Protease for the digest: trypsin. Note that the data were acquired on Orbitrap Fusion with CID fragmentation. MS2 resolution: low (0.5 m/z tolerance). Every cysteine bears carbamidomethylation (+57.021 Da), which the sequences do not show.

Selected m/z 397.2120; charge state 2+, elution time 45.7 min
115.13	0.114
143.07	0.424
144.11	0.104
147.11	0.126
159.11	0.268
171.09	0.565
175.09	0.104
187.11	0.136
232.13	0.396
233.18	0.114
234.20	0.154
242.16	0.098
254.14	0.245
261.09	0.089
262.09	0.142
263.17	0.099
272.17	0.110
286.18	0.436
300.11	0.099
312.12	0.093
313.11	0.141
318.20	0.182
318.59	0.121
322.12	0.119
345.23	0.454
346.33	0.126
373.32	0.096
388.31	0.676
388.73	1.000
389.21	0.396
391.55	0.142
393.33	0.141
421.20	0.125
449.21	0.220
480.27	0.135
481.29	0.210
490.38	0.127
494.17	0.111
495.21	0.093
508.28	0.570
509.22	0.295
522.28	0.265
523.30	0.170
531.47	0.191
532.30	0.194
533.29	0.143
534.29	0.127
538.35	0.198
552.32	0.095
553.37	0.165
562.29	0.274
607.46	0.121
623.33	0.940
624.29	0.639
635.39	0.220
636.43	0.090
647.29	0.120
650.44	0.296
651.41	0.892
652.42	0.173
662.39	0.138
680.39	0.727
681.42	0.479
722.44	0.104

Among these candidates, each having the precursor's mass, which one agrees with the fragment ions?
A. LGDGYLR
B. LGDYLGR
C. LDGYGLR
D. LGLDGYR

The answer is LGDYLGR, option B. Matched b and y ions by option: 7 for A, 11 for B, 6 for C and 5 for D.

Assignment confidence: 0.99
Peak identities:
623.33 → y5
680.39 → y6
388.31 → p-H2O 2+
508.28 → y4
171.09 → b2
345.23 → y3
286.18 → b3
143.07 → a2
232.13 → y2
562.29 → b5
449.21 → b4
175.09 → y1
312.12 → y5 2+